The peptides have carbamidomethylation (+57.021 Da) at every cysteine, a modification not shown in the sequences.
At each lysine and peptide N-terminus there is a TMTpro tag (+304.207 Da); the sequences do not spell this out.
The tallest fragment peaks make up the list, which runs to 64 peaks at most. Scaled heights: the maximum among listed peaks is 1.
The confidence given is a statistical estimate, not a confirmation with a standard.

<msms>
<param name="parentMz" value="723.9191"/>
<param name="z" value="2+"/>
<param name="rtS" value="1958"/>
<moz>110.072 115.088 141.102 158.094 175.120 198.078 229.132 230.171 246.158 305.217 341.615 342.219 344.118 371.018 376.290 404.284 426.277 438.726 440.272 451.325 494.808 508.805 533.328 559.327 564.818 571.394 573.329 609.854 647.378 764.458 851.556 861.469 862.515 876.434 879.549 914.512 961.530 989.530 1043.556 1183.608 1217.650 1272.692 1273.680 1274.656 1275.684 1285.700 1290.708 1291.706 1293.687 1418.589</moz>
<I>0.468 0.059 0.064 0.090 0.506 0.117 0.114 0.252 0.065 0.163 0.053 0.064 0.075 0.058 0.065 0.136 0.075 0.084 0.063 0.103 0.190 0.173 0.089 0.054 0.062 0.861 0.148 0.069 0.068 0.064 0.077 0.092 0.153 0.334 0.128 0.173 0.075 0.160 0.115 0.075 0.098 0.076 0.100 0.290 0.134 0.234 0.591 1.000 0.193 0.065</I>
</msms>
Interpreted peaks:
175.120: y1 +R
246.158: y2 +A
571.394: y5 +LVI
914.512: y8 +NND
1043.556: y9 +E
404.284: b1 +V
533.328: b2 +E
647.378: b3 +N
876.434: b5 +ND
989.530: b6 +L
158.094: y1-NH3
229.132: y2-NH3
342.219: y3-NH3
376.290: a1
961.530: a6
305.217: whole tag
Peptide call: VENNDLVIAR, 99%
Molecular formula: C56[13C]7H108N16[15N]2O20
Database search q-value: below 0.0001
From protein: Protein PALS2 (Pals2, Q9JLB0)
Order not fixed by the main ion series: N4-D5, V7-I8

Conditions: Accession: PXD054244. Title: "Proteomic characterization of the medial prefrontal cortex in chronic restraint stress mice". The sample originates from Mus musculus. Sample conditions: material: medial prefrontal cortex. Protease for the digest: trypsin. Measured on Orbitrap Fusion Lumos.